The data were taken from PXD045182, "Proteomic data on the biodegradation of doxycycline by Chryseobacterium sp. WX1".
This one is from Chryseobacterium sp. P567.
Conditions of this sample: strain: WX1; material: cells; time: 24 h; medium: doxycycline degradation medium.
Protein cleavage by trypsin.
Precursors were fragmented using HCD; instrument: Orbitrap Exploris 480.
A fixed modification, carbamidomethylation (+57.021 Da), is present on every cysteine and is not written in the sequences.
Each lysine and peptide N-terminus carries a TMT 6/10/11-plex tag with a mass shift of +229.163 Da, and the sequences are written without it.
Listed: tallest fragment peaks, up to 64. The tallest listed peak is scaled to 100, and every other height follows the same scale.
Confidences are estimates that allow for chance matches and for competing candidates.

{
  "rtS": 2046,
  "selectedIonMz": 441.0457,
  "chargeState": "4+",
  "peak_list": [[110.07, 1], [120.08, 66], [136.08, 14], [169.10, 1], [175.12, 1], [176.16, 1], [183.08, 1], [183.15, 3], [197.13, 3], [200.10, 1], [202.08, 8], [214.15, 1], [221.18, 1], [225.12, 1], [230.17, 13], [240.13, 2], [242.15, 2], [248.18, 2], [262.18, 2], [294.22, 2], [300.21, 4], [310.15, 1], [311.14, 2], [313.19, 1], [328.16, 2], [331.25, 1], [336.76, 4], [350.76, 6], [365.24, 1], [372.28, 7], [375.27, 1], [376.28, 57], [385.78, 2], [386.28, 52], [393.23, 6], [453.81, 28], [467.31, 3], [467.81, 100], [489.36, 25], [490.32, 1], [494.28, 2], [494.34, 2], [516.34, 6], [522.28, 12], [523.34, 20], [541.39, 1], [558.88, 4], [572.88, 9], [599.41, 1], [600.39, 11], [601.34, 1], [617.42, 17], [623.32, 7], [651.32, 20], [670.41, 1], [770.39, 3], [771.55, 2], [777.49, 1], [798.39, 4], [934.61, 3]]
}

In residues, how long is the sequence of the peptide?
9 residues.

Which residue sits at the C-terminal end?
Lysine (K).

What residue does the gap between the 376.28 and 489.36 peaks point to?
A gap of 113.08 fits leucine or isoleucine (L/I), residue mass 113.08.

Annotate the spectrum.
- 376.28: y1 +K
- 489.36: y2 +L
- 617.42: y3 +Q
- 294.22: b1++ +K
- 350.76: b2++ +L
- 771.55: b3 +A
- 386.28: b3++
- 934.61: b4 +Y
- 467.81: b4++
- 516.34: b5++ +P
- 572.88: b6++ +I
- 599.41: y3-H2O
- 600.39: y3-NH3
- 214.15: internal IQ-CO
- 242.15: internal IQ
- 136.08: imm(Y)
- 230.17: cleaved tag

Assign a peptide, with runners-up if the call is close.
KLAYPIQLK 99%

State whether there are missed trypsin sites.
It contains 1, located after K1.

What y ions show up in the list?
y1, y2 and y3.

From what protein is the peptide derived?
Small ribosomal subunit protein bS6 (rpsF, A0A1Z3W1I8, Chryseobacterium indologenes), residues 47 to 55 (other genes whose proteins hold it: 1).

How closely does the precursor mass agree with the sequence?
The theoretical m/z is 441.0456, which gives an error of +0.2 ppm.